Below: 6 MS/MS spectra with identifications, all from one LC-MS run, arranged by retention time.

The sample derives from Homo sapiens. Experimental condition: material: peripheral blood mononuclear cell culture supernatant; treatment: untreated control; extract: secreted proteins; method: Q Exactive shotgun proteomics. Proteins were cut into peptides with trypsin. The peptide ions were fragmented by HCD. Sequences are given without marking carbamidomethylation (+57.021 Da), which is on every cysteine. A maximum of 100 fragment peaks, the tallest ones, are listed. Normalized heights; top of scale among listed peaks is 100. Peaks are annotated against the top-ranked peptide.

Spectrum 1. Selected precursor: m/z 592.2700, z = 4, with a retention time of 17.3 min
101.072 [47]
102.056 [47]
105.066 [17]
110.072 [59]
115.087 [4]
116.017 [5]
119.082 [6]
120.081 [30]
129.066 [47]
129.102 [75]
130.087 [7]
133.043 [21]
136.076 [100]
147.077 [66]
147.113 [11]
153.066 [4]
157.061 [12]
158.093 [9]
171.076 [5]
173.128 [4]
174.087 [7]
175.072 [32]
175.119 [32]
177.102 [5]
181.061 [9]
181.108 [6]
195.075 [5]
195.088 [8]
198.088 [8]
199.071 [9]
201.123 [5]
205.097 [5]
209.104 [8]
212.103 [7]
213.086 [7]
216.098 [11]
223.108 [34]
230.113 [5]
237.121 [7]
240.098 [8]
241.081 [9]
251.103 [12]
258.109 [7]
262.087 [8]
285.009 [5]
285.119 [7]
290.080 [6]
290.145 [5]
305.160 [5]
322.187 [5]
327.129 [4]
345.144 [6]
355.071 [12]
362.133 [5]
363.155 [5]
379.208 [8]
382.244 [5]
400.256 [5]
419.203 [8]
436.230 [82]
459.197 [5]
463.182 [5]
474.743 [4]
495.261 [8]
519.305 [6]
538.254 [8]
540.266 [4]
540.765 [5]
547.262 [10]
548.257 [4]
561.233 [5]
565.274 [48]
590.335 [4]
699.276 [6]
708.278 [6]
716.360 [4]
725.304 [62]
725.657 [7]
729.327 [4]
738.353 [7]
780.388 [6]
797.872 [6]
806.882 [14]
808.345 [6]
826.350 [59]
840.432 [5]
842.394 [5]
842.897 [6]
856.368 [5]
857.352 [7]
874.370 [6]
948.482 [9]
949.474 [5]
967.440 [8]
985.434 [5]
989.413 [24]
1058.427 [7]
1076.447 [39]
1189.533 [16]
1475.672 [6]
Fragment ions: y1 +R = 175.119, y2 +F = 322.187, y3 +G = 379.208, y4 +G = 436.230, y5 +E = 565.274, y6 +C = 725.304, y6^2 = 363.155, y7 +T = 826.350, y8 +Y = 989.413, y9 +S = 1076.447, y10 +L = 1189.533, y13^2 +GTK = 738.353, y14^2 +H = 806.882, y14^3 = 538.254, y15^2 +A = 842.394, y17^2 +SY = 967.440, b2 +SS = 175.072, y1-NH3 = 158.093, y2-NH3 = 305.160, y4-NH3 = 419.203, y5-H2O = 547.262, y6-NH3 = 708.278, y7-H2O = 808.345, y9-H2O = 1058.427, y14-H2O^2 = 797.872, b2-H2O = 157.061, b3-H2O = 285.119, a2 = 147.077, int LS-CO = 173.128, int GF-CO = 177.102, int AH-CO = 181.108, int HG = 195.088, int SQ-H2O = 198.088, int LS = 201.123, int GF = 205.097, int AH = 209.104, int SQ = 216.098, int SY-CO = 223.108, int QE-CO = 230.113, int QE-H2O = 240.098, int SY = 251.103, int QE = 258.109, int TC = 262.087, int CE = 290.080, int GTKL = 400.256, int SYAH = 459.197, Q immonium = 101.072, E immonium = 102.056, H immonium = 110.072, F immonium = 120.081, C(cam) immonium = 133.043, Y immonium = 136.076, y15^2+i = 842.897
Peptide: SSQESYAHGTKLSYTCEGGFR at M+1 - 90%
Molecular formula: C100H149N29O36S
Precursor neutral mass: 2365.051 Da (M+1 peak)

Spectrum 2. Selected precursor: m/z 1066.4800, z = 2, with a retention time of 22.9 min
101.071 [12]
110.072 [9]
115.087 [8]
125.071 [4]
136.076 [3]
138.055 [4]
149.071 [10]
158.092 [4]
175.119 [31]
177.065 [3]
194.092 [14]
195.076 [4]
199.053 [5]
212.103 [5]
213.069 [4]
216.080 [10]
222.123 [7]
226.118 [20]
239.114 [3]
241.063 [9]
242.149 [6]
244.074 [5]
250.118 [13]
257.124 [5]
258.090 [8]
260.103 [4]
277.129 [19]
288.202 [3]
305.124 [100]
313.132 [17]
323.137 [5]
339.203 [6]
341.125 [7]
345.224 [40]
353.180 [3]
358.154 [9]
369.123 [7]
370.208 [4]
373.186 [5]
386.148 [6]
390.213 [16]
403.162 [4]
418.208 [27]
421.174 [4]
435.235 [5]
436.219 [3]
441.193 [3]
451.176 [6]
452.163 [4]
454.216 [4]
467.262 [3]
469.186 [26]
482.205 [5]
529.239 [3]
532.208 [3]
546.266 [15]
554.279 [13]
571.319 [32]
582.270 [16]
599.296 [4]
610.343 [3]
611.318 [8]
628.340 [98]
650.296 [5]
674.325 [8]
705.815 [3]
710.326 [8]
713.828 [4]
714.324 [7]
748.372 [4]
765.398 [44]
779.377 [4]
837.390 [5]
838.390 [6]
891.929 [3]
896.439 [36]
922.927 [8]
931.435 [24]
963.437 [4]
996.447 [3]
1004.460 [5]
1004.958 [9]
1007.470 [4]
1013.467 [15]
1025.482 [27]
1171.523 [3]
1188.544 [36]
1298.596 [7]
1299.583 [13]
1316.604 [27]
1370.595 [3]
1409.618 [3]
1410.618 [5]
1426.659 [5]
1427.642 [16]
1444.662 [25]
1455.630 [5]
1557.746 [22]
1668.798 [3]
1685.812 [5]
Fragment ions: y1 +R = 175.119, y2 +L = 288.202, y3 +G = 345.224, y5 +PE = 571.319, y6 +G = 628.340, y7 +H = 765.398, y8 +M = 896.439, y9 +E = 1025.482, y10 +Y = 1188.544, y11 +Q = 1316.604, y12 +Q = 1444.662, y13 +L = 1557.746, y13^2 = 779.377, y14 +Q = 1685.812, y15^2 +P = 891.929, y1-NH3 = 158.092, y6-NH3 = 611.318, y7-NH3 = 748.372, y9-H2O = 1007.470, y10-NH3 = 1171.523, y11-H2O = 1298.596, y11-NH3 = 1299.583, y11-NH3^2 = 650.296, y12-H2O = 1426.659, y12-NH3 = 1427.642, y12-H2O^2 = 713.828, y12-NH3^2 = 714.324, y16-NH3^2 = 963.437, int PQ = 226.118, int QL = 242.149, int QQ = 257.124, int CP = 258.090, int PQL = 339.203, int QLQ = 370.208, int CPQ = 386.148, int QYE-H2O = 403.162, int QYE = 421.174, int PQLQ = 467.262, Q immonium = 101.071, H immonium = 110.072, Y immonium = 136.076
Peptide: (ac)-M(ox)CPQLQQYEMHGPEGLR - 90%
Molecular formula: C89H138N26O29S3
Precursor error: +7.9 ppm
Precursor neutral mass: 2130.945 Da

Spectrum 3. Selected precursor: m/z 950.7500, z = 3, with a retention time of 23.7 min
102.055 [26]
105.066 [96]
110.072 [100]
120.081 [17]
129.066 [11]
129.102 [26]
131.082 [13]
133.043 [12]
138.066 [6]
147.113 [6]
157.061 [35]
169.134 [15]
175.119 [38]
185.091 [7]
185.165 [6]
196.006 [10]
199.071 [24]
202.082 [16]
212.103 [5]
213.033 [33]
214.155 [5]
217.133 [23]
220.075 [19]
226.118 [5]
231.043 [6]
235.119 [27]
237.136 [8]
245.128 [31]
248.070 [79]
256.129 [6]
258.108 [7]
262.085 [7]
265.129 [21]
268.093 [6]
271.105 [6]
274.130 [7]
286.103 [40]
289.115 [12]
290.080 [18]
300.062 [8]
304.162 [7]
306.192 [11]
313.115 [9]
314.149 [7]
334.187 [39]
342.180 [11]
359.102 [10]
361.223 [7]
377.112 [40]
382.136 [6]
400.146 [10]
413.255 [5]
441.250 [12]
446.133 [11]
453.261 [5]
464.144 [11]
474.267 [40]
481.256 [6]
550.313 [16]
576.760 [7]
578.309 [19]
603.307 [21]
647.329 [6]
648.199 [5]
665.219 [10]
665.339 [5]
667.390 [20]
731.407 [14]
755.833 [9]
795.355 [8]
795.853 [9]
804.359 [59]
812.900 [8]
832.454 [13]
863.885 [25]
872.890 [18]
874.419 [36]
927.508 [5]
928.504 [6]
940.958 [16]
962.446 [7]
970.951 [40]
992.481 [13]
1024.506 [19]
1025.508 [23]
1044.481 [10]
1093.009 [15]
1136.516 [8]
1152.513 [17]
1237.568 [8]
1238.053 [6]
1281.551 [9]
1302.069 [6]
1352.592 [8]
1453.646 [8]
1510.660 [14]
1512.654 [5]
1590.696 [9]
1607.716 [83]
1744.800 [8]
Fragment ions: y1 +R = 175.119, y2 +E = 304.162, y4 +GL = 474.267, y5 +E = 603.307, y6 +K = 731.407, y7 +T = 832.454, y8 +C = 992.481, y9 +C = 1152.513, y9^2 = 576.760, y10 +E = 1281.551, y11 +A = 1352.592, y12 +T = 1453.646, y13 +G = 1510.660, y13^2 = 755.833, y14 +P = 1607.716, y14^2 = 804.359, y15^2 +H = 872.890, y17^2 +PV = 970.951, y18^2 +F = 1044.481, y19^2 +P = 1093.009, b2 +SC = 248.070, b3 +E = 377.112, b4 +S = 464.144, b6 +NS = 665.219, y14-NH3 = 1590.696, y14-H2O^2 = 795.355, y14-NH3^2 = 795.853, y15-H2O^2 = 863.885, y17-NH3^2 = 962.446, b3-H2O = 359.102, b4-H2O = 446.133, b6-NH3 = 648.199, a2 = 220.075, int SP = 185.091, int SN = 202.082, int PF-CO = 217.133, int HP = 235.119, int VH = 237.136, int PF = 245.128, int PGT = 256.129, int CT = 262.085, int SNS-H2O = 271.105, int SNS = 289.115, int CE = 290.080, int PVH = 334.187, int PFP = 342.180, int PFPV = 441.250, int FPVH = 481.256, int PFPVH = 578.309, E immonium = 102.055, H immonium = 110.072, F immonium = 120.081, C(cam) immonium = 133.043
Peptide: SCESNSPFPVHPGTAECCTKEGLER at M+1 - 90%
Molecular formula: C116H181N35O43S3
Precursor neutral mass: 2849.228 Da (M+1 peak)

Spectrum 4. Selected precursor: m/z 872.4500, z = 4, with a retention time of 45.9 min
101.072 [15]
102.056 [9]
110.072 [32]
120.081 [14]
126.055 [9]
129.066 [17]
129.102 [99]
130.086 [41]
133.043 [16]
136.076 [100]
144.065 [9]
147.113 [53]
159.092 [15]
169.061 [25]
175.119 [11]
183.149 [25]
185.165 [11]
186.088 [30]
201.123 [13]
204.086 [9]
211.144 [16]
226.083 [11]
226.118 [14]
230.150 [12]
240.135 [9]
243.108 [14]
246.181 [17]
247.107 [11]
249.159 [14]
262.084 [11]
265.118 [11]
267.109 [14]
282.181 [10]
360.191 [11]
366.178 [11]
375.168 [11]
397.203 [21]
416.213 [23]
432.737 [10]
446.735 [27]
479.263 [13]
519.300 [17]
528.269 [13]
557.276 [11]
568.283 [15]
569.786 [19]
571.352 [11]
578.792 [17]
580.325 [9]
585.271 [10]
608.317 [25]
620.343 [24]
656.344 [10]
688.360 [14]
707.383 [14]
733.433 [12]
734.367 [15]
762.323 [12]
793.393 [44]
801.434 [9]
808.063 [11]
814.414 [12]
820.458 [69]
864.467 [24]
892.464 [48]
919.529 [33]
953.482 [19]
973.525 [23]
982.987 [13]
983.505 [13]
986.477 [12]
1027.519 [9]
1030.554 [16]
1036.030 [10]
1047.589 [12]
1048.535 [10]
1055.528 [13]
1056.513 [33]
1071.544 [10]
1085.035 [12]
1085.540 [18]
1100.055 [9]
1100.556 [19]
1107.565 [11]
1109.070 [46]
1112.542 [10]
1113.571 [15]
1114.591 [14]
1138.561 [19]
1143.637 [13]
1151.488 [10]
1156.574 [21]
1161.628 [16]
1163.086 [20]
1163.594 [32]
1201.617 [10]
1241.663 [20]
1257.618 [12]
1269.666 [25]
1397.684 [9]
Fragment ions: y1 +K = 147.113, y2 +V = 246.181, y4 +CL = 519.300, y5 +T = 620.343, y6 +L = 733.433, y7 +S = 820.458, y8 +V = 919.529, y9 +Q = 1047.589, y10 +N = 1161.628, y19^2 = 1109.070, b2 +GQ = 186.088, b5 +PRE = 568.283, b7 +PQ = 793.393, b7^2 = 397.203, b8 +V = 892.464, b8^2 = 446.735, b9 +Y = 1055.528, b9^2 = 528.269, b10 +T = 1156.574, b10^2 = 578.792, b11 +L = 1269.666, b17^2 = 982.987, b20^2 +MTK = 1163.086, y1-H2O = 129.102, y1-NH3 = 130.086, y9-NH3 = 1030.554, y10-H2O = 1143.637, y19-H2O^2 = 1100.055, y19-NH3^2 = 1100.556, b2-NH3 = 169.061, b10-H2O = 1138.561, b10-H2O^2 = 569.786, a8 = 864.467, a11 = 1241.663, int LP-CO = 183.149, int SL = 201.123, int LP = 211.144, int QP = 226.118, int TK = 230.150, int NQ = 243.108, int YT-H2O = 247.107, int TC = 262.084, int YT = 265.118, int LTC = 375.168, int PREPQ = 608.317, int PREPQV = 707.383, Q immonium = 101.072, E immonium = 102.056, C(cam) immonium = 133.043, Y immonium = 136.076, b20^2+i = 1163.594
Peptide: GQPREPQVYTLPPSREEMTKNQVSLTCLVK at M+1 - 90%
Molecular formula: C150H249N43O48S2
Precursor neutral mass: 3485.771 Da (M+1 peak)

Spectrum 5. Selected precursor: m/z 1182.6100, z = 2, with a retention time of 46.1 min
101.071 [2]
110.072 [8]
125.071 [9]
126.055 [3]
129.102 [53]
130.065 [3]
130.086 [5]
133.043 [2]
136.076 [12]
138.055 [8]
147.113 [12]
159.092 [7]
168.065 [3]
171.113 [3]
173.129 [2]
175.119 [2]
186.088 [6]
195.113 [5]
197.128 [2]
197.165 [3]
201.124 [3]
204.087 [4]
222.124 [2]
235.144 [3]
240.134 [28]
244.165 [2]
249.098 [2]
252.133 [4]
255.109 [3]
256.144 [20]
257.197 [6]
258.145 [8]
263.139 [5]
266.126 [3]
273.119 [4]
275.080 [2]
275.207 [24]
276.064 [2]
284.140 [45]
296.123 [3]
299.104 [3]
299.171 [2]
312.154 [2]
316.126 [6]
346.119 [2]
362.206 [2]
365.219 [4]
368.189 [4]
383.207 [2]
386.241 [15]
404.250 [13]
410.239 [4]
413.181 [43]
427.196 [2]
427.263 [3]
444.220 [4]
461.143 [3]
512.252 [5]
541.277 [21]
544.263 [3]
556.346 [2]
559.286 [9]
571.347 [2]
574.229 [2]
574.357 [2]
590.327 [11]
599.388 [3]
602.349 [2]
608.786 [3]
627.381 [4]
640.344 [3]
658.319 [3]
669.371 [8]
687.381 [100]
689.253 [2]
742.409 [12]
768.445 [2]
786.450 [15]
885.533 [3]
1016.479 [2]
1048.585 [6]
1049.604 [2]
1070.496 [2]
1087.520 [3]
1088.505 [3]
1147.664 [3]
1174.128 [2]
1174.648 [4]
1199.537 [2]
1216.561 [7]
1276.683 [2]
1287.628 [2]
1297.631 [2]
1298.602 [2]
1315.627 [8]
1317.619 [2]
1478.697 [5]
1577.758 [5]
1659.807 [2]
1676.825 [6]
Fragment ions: y1 +K = 147.113, y2 +K = 275.207, y3 +E = 404.250, y4 +W = 590.327, y5 +P = 687.381, y6 +V = 786.450, y8 +YV = 1048.585, y10 +EV = 1276.683, b4 = 427.263, b6 +SL = 627.381, b7 +D = 742.409, b9 +CN = 1016.479, b10 +A = 1087.520, b10^2 = 544.263, b11 +E = 1216.561, b11^2 = 608.786, b12 +V = 1315.627, b12^2 = 658.319, b13 +Y = 1478.697, b14 +V = 1577.758, b15 +V = 1676.825, y1-H2O = 129.102, y1-NH3 = 130.086, y2-H2O = 257.197, y3-H2O = 386.241, y5-H2O = 669.371, y6-H2O = 768.445, b4-NH3 = 410.239, b10-NH3 = 1070.496, b11-NH3 = 1199.537, b12-H2O = 1297.631, b12-NH3 = 1298.602, b15-NH3 = 1659.807, a6 = 599.388, a12 = 1287.628, int LG = 171.113, int SL-CO = 173.129, int GQ = 186.088, int VP = 197.128, int SL = 201.124, int VY-CO = 235.144, int EK-H2O = 240.134, int GQS-H2O = 255.109, int PW-CO = 256.144, int EK = 258.145, int VY = 263.139, int GQS = 273.119, int CN = 275.080, int DC = 276.064, int PW = 284.140, int LGQ = 299.171, int WE = 316.126, int CNA = 346.119, int VYV = 362.206, int VPW = 383.207, int PWE = 413.181, int WEK = 444.220, int DCNA = 461.143, int VPWE = 512.252, int PWEK = 541.277, Q immonium = 101.071, C(cam) immonium = 133.043, Y immonium = 136.076, W immonium = 159.092
Peptide: KLGQSLDCNAEVYVVPWEKK at M+1 - 90%
Molecular formula: C106H167N27O32S
Precursor neutral mass: 2363.205 Da (M+1 peak)

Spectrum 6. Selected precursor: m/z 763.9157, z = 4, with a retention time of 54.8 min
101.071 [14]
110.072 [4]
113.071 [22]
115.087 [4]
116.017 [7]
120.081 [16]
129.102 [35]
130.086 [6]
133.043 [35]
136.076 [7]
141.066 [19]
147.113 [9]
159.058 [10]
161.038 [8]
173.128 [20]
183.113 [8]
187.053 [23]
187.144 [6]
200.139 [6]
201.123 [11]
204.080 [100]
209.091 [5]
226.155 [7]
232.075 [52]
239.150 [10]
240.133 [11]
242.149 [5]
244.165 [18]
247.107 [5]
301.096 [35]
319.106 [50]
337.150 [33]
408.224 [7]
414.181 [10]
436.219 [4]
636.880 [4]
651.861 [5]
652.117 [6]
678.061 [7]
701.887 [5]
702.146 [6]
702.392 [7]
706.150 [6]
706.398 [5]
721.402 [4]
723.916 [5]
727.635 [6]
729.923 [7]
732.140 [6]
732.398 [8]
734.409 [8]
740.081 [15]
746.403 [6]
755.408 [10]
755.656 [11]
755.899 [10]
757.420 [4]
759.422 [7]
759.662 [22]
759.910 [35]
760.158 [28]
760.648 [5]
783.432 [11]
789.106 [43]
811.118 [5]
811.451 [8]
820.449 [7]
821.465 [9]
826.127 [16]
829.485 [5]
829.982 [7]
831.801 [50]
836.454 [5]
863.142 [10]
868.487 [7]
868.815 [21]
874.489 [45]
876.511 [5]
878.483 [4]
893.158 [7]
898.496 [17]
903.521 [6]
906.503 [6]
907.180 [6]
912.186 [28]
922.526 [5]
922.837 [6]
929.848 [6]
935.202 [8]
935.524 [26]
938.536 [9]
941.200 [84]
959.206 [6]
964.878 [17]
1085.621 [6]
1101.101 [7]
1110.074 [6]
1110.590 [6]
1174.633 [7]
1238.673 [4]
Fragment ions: y1 +K = 147.113, y2 +P = 244.165, y11^2 = 636.880, y12^2 +W = 729.923, y14^2 +KA = 829.485, y16^2 +AF = 938.536, y17^3 +R = 678.061, y19^3 +GE = 740.081, y20^3 +F = 789.106, y21^3 +K = 831.801, y22^3 +Q = 874.489, y23^3 +L = 912.186, y24^3 +S = 941.200, y24^4 = 706.150, y25^3 +A = 964.878, b2 +CA = 232.075, b3 +S = 319.106, y1-H2O = 129.102, y1-NH3 = 130.086, y2-H2O = 226.155, y9-NH3 = 1085.621, y12-NH3^2 = 721.402, y19-NH3^2 = 1101.101, y20-NH3^2 = 1174.633, b3-H2O = 301.096, b4-H2O = 414.181, a1 = 133.043, a2 = 204.080, p-NH3^4 = 759.662, int SL-CO = 173.128, int SL-H2O = 183.113, int KA = 200.139, int SL = 201.123, int LQ = 242.149, Q immonium = 101.071, F immonium = 120.081, y24^4+i = 706.398, p-NH3^4+i = 759.910, p-NH3^4+2i = 760.158, y14^2+i = 829.982
Peptide: CASLQKFGERAFKAWAVARLSQRFPK - 99%
Molecular formula: C139H218N42O34S
Precursor error: -0.1 ppm
Precursor neutral mass: 3051.634 Da